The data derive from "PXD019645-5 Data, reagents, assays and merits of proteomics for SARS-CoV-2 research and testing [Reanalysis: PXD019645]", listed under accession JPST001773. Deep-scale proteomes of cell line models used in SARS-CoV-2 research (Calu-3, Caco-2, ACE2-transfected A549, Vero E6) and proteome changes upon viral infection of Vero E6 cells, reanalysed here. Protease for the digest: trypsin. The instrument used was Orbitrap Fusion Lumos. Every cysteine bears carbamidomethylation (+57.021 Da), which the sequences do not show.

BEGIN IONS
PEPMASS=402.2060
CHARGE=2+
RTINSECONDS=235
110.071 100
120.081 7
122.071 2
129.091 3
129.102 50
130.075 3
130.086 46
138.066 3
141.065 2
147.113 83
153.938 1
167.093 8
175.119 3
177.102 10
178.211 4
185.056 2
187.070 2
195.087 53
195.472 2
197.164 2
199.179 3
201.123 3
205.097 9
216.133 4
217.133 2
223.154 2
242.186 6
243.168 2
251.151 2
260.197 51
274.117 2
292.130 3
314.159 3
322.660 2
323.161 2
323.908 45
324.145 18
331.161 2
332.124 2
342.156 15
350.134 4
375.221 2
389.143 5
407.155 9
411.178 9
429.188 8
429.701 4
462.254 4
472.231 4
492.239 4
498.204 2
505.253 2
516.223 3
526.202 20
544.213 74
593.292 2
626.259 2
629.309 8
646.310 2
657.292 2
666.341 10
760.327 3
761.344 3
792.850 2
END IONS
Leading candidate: HGFSDIK
Match confidence: 0.99
Close rivals: none
Molecular formula: C36H54N10O11 | Explained intensity: 81% | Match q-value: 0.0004 | Order taken from the database: none
Annotated peaks: 147.113 [y1 +K] | 260.197 [y2 +I] | 375.221 [y3 +D] | 462.254 [y4 +S] | 666.341 [y6 +GF] | 195.087 [b2 +HG] | 342.156 [b3 +F] | 429.188 [b4 +S] | 544.213 [b5 +D] | 657.292 [b6 +I] | 129.102 [y1-H2O] | 130.086 [y1-NH3] | 242.186 [y2-H2O] | 243.168 [y2-NH3] | 324.145 [b3-H2O] | 411.178 [b4-H2O] | 526.202 [b5-H2O] | 167.093 [a2] | 314.159 [a3] | 516.223 [a5] | 177.102 [int GF-CO] | 205.097 [int GF] | 274.117 [int GFS-H2O] | 292.130 [int GFS] | 332.124 [int FSD-H2O] | 350.134 [int FSD] | 407.155 [int GFSD] | 110.071 [imm(H)] | 120.081 [imm(F)]